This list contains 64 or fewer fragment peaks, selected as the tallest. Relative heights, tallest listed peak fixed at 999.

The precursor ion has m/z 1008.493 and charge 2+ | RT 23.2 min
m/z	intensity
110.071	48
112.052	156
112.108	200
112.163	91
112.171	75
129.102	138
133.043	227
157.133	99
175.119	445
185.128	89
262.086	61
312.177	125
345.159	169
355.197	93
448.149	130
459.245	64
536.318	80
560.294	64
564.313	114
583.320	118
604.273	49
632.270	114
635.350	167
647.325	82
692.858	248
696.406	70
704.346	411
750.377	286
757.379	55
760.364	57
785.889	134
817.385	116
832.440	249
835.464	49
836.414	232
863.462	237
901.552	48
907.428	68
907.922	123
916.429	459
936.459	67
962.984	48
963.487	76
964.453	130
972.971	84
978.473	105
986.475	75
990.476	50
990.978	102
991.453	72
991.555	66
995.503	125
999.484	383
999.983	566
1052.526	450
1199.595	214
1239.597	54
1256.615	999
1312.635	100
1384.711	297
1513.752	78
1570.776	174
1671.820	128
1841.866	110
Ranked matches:
1. ALC[+57.0215]TGEKGFGYKGSTFHR, probability 99%
Explained intensity: 77%
Cleavages seen: 17 of 17
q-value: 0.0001
From protein: Peptidyl-prolyl cis-trans isomerase F, mitochondrial (PPIF, P30405)
Residues: 80-97
Organism: Homo sapiens
Residues the ladder does not order: none
Fragment annotation:
110.07 → H immonium
133.04 → C(cam) immonium
157.13 → a2
175.12 → y1
185.13 → b2
262.09 → int. C[+57.0215]T
312.18 → y2
345.16 → b3
448.15 → int. C[+57.0215]TGE
459.25 → y3
560.29 → y4
604.27 → a6
632.27 → b6
647.33 → y5
692.86 → y12++
704.35 → y6
757.38 → y13++
760.36 → b7
785.89 → y14++
817.39 → b8
832.44 → y7
836.41 → y15++
907.43 → y16-H2O++
907.92 → y16-NH3++
916.43 → y16++
936.46 → a9
964.45 → b9
972.97 → y17++
978.47 → y8-NH3
995.50 → y8
999.48 → parent-H2O++
999.98 → parent-NH3++
1052.53 → y9
1199.60 → y10
1239.60 → y11-NH3
1256.62 → y11
1312.64 → b12
1384.71 → y12
1513.75 → y13
1570.78 → y14
1671.82 → y15
1841.87 → b17

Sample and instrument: The sample is from Homo sapiens. Experimental condition: material: right atrium biopsy; clinical group: mitral valve regurgitation; fraction: 2. Enzyme: trypsin. For these measurements the instrument was Q Exactive and fragmentation was done by HCD.